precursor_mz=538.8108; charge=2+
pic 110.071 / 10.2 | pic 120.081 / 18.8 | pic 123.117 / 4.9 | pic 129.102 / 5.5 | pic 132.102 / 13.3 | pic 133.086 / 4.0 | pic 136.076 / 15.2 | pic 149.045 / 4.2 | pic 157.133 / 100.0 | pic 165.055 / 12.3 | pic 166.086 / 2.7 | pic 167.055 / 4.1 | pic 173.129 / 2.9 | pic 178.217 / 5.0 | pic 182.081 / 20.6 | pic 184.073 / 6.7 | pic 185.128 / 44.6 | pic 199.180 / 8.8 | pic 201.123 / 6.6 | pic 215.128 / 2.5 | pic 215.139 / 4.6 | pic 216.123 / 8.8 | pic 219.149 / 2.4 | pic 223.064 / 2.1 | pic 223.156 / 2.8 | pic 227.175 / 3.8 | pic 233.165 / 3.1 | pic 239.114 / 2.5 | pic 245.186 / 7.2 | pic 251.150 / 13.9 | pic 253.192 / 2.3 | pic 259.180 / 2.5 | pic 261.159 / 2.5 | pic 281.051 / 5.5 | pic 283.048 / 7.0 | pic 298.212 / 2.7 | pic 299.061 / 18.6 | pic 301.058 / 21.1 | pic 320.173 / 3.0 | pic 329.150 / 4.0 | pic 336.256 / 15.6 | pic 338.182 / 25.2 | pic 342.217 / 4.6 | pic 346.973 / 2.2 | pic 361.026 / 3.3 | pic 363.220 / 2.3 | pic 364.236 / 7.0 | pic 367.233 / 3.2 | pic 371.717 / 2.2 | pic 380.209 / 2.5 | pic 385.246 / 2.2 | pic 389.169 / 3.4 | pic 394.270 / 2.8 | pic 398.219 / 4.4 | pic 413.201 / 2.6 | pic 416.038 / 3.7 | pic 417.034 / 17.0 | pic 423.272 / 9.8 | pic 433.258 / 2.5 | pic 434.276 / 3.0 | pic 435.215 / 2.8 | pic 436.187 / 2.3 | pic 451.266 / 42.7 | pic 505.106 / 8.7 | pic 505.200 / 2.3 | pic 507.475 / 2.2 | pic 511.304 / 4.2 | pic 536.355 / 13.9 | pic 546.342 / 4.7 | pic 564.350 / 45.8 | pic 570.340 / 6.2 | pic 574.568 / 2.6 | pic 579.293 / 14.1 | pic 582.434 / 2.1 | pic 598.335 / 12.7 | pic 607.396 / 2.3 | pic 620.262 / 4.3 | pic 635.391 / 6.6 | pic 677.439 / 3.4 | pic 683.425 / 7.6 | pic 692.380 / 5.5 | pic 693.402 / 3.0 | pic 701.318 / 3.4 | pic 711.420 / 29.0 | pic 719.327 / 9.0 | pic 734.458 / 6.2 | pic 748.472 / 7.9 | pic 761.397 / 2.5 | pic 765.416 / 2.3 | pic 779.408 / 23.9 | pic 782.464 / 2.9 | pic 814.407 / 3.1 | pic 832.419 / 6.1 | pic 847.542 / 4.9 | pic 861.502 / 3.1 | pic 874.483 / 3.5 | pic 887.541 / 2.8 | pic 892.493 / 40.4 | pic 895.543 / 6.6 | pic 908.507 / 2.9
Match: ALLSLHLFY
ID confidence: 99%
Alternative assignments: nothing close
Modified residues: none; Molecular formula: C54H81N11O12; Theoretical neutral mass: 1075.6066 Da; Intensity explained: 47%; Bonds covered: 7 of 8; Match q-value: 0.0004; Species: Homo sapiens; Observed mass: 1075.607 Da
Identified fragments:
  110.071 Imm-H
  120.081 Imm-F
  136.076 Imm-Y
  157.133 a2
  182.081 y1
  185.128 b2
  298.212 b3
  320.173 SLH-H2O internal
  329.150 y2
  338.182 SLH internal
  364.236 LHL internal
  367.233 b4-H2O
  385.246 b4
  398.219 HLF internal
  451.266 LSLH internal
  511.304 LHLF internal
  579.293 y4
  607.396 a6
  635.391 b6
  692.380 y5
  748.472 b7
  761.397 y6-H2O
  779.408 y6
  874.483 y7-H2O
  892.493 y7
  895.543 b8

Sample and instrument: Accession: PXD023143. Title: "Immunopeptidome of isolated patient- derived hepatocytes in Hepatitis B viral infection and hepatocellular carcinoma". The specimen is from Homo sapiens. Recorded for this sample: extract: HLA-I bound peptides (immunoprecipitation). The peptides were analyzed without enzymatic digestion. MS/MS on Orbitrap Fusion Lumos, fragmentation by HCD.